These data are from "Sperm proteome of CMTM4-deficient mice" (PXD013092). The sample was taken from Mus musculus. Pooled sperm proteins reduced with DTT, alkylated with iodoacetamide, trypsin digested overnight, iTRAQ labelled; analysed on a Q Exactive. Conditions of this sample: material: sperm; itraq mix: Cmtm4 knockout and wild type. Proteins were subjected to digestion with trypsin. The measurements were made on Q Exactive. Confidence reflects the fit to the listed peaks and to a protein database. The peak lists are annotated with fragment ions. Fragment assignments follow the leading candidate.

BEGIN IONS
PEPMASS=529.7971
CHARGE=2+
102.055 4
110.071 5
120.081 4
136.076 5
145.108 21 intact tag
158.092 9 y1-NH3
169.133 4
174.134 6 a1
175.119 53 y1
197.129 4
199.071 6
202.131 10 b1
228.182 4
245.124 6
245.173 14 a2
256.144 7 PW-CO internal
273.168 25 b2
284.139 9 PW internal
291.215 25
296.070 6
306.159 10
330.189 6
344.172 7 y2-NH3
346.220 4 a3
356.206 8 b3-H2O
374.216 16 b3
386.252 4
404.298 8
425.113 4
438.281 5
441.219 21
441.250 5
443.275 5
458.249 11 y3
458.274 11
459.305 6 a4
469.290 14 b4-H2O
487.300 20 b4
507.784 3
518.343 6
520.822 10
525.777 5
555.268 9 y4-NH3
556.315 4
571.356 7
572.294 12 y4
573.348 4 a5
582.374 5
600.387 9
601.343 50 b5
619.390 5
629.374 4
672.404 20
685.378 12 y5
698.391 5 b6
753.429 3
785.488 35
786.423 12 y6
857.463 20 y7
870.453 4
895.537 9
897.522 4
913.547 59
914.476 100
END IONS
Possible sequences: {"(+144.10)-GATLNPWR": "confident"}
Modified residues: an iTRAQ 4-plex tag on the N-terminus
Calculated monoisotopic mass: 1057.5791 Da
Matched intensity: 45%
Protein: NLR family member X1 (Nlrx1, Q3TL44)
Residues: 945-952
Species: Mus musculus